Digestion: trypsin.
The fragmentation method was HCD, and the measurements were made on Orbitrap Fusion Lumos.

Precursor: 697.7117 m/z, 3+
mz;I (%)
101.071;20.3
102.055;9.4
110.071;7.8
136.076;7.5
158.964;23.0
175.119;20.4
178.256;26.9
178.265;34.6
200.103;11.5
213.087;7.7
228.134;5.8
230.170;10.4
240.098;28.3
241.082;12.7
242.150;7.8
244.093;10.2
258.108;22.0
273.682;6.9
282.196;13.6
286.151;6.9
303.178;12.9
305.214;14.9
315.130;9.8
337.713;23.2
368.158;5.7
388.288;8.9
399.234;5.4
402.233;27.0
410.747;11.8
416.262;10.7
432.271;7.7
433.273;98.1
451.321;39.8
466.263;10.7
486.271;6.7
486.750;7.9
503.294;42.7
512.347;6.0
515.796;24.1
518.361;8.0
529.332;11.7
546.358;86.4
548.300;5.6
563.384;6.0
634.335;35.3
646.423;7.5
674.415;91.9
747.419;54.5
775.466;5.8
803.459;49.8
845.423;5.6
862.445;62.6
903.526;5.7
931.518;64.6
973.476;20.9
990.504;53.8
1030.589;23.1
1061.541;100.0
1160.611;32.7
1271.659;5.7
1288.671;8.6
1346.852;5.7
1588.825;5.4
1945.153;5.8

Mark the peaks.
y1: 175.119
y2: 303.178
y3: 416.262
y4: 503.294
y5: 634.335
y6: 747.419
y7: 862.445
y8: 990.504
y9: 1061.541
y10: 1160.611
y11: 1288.671
b1: 433.273
b2: 546.358
b3: 674.415
b4: 803.459
b5: 931.518
b6: 1030.589
b11: 1588.825
y2-NH3: 286.151
y3-NH3: 399.234
y4-NH3: 486.271
y7-NH3: 845.423
y8-NH3: 973.476
y8-H2O^2+: 486.750
b2-NH3: 529.332
a2: 518.361
a3: 646.423
a4: 775.466
a5: 903.526
internal AQ: 200.103
internal QV: 228.134
internal QE-H2O: 240.098
internal LQ: 242.150
internal QD: 244.093
internal QE: 258.108
internal AQD: 315.130
Q immonium: 101.071
E immonium: 102.055
tag ion: 305.214

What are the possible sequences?
1. (tmtpro)-QLQEQVAQDLMSLQR [high]

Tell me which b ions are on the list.
b1, b2, b3, b4, b5, b6 and b11.

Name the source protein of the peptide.
Nesprin-2 (Syne2, Q6ZWQ0), residues 6740 to 6754.